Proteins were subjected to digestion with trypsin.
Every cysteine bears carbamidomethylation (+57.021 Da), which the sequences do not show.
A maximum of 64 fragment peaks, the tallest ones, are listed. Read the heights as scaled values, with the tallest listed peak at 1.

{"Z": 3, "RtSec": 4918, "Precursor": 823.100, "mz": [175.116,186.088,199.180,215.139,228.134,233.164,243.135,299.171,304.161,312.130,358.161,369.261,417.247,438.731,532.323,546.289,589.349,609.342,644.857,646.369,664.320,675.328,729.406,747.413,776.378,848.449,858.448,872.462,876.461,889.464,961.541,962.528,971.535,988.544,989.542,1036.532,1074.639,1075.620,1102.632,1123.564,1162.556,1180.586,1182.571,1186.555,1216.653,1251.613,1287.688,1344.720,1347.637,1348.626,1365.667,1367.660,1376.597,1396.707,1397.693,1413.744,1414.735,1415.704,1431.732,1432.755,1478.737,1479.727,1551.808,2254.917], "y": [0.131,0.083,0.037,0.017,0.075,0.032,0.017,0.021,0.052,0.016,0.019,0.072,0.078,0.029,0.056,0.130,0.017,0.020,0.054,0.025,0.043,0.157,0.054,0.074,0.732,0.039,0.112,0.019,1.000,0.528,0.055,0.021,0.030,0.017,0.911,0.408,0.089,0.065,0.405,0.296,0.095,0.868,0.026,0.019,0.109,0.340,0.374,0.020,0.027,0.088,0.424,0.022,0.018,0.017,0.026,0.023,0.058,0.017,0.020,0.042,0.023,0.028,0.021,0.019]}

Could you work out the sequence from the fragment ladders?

The precursor m/z of 823.100 at charge 3+ translates to a neutral mass of 2466.278 Da.

The y ions, taken from the C-terminus, build up from water plus a proton (19.018):
y1 175.116: +156.098 = R
y2 304.161: +129.045 = E
y3 417.247: +113.086 = L/I
y4 546.289: +129.042 = E
y5 675.328: +129.039 = E
y6 776.378: +101.050 = T
y7 889.464: +113.086 = L/I
y8 1036.532: +147.068 = F
y9 1123.564: +87.032 = S
y10 1180.586: +57.022 = G
y11 1251.613: +71.027 = A
y12 1365.667: +114.054 = N
y13 1478.737: +113.070 = L/I
From the final y ion to the full peptide (MH+): 988.55 = a stretch of undetermined residues

b series, read from the N-terminus, beginning at a proton (1.007):
b? 369.261: +368.254 = a stretch of undetermined residues
b? 532.323: +163.062 = Y
b? 589.349: +57.026 = G
b? 646.369: +57.020 = G
b? 747.413: +101.044 = T
b? 876.461: +129.048 = E
b? 989.542: +113.081 = L/I
b? 1102.632: +113.090 = L/I
b? 1344.720: +242.088 = maybe N + Q; order not shown

These singly charged ions give only part of the sequence: [368.254 Da]YGGTELLNAGSFLTEELER. Each L may be isoleucine.

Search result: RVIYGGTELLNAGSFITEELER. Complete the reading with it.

368.254 = RVI (calculated 368.254)
Total: 2466.275 Da calculated, 2466.278 Da from the precursor.

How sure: 0.99
Peak labels:
175.116  y1+
186.088  int(NA)
215.139  int(IT)
228.134  int(LN)
243.135  int(EL)
299.171  int(LNA)
304.161  y2+
369.261  b3+
417.247  y3+
438.731  b8++
532.323  b4+
546.289  y4+
589.349  b5+
646.369  b6+
675.328  y5+
729.406  b7-H2O+
747.413  b7+
776.378  y6+
858.448  b8-H2O+
876.461  b8+
889.464  y7+
961.541  a9+
971.535  b9-H2O+
989.542  b9+
1036.532  y8+
1102.632  b10+
1123.564  y9+
1162.556  y10-H2O+
1180.586  y10+
1216.653  b11+
1251.613  y11+
1287.688  b12+
1344.720  b13+
1347.637  y12-H2O+
1348.626  y12-NH3+
1365.667  y12+
1413.744  b14-H2O+
1414.735  b14-NH3+
1478.737  y13+